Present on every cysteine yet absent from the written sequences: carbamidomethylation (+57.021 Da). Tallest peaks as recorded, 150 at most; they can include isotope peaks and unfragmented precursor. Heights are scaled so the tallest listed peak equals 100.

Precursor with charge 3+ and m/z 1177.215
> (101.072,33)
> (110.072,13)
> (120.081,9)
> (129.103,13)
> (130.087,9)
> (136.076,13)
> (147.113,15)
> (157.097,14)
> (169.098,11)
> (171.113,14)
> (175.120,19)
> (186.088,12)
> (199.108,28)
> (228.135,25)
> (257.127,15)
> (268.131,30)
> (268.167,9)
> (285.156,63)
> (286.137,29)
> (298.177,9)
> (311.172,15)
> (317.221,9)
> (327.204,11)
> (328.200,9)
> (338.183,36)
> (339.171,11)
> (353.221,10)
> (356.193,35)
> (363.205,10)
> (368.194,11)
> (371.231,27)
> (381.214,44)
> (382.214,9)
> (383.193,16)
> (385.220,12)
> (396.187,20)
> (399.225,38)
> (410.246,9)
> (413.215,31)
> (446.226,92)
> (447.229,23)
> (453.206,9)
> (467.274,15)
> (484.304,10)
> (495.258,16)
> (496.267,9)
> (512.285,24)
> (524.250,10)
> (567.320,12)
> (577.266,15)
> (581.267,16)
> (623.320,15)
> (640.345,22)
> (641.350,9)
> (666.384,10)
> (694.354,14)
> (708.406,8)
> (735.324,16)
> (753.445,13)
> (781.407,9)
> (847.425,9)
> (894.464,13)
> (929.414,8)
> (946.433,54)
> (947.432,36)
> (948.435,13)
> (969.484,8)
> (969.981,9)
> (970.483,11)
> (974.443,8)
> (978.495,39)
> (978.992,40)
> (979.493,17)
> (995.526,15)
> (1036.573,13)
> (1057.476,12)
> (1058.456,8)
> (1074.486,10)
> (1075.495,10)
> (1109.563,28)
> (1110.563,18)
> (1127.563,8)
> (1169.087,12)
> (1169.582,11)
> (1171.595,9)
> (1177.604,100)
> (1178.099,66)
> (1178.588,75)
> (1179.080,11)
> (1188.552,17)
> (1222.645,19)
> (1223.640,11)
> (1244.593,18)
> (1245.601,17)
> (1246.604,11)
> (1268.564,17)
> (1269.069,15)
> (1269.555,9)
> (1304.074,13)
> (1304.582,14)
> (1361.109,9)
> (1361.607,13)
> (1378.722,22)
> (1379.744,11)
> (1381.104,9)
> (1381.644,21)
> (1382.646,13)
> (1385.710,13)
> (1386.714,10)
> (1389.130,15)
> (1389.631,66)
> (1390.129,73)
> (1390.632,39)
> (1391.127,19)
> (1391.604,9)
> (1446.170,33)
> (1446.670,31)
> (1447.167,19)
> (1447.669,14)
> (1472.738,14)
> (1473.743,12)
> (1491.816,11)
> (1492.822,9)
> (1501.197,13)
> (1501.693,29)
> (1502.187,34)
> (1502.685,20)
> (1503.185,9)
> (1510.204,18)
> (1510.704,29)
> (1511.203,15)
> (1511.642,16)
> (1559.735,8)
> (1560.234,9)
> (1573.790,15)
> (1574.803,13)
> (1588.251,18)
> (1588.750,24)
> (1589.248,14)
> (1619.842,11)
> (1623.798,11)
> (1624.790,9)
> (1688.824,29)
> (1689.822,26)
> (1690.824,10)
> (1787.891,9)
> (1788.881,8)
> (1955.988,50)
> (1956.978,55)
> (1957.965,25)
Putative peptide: VGQAGVQIGNACWELYCLEHGIQPNGTMPSDK (99%)
Molecular formula: C151H233N43O49S3
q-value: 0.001
Taxon: Gallus gallus
Cleavage: one end was not made by the enzyme
Order taken from the database: V1-G2, G9-A11, C12-C17, L18-E19, G21-I22, P24-T27, P29-D31
Peak identities: [(101.072, "imm(Q)"), (110.072, "imm(H)"), (129.103, "a2"), (130.087, "y1-NH3"), (136.076, "imm(Y)"), (147.113, "y1"), (157.097, "b2"), (171.113, "internal-IG"), (186.088, "internal-GQ"), (228.135, "internal-VQ"), (257.127, "internal-GQA"), (268.131, "b3-NH3"), (285.156, "b3"), (328.200, "a4"), (338.183, "b4-H2O"), (339.171, "b4-NH3"), (356.193, "b4"), (385.220, "a5"), (396.187, "b5-NH3"), (413.215, "b5"), (446.226, "y4"), (447.229, "y4 iso1"), (495.258, "b6-NH3"), (512.285, "b6"), (577.266, "y5"), (623.320, "b7-NH3"), (640.345, "b7"), (641.350, "b7 iso1"), (929.414, "y9-NH3"), (946.433, "y9"), (947.432, "y9 iso1"), (948.435, "y9 iso2"), (978.495, "b11-NH3"), (979.493, "b11-NH3 iso1"), (995.526, "b11"), (1057.476, "y10-NH3"), (1074.486, "y10"), (1075.495, "y10 iso1"), (1244.593, "y12"), (1245.601, "y12 iso1"), (1246.604, "y12 iso2"), (1381.644, "y13"), (1382.646, "y13 iso1"), (1389.130, "y24^2+"), (1389.631, "b25-NH3^2+"), (1390.129, "b25-NH3^2+ iso1"), (1390.632, "b25-NH3^2+ iso2"), (1391.127, "b25-NH3^2+ iso3"), (1623.798, "y15"), (1624.790, "y15 iso1")]

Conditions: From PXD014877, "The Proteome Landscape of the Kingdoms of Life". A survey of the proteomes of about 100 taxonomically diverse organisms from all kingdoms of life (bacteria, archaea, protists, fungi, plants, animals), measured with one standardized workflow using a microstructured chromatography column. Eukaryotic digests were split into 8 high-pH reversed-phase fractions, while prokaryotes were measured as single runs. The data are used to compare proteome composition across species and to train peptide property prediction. Sample conditions: organism: Gallus gallus; fraction: high-pH fraction 7. The digestion used trypsin. The measurements used Q Exactive as the mass spectrometer and HCD for fragmentation.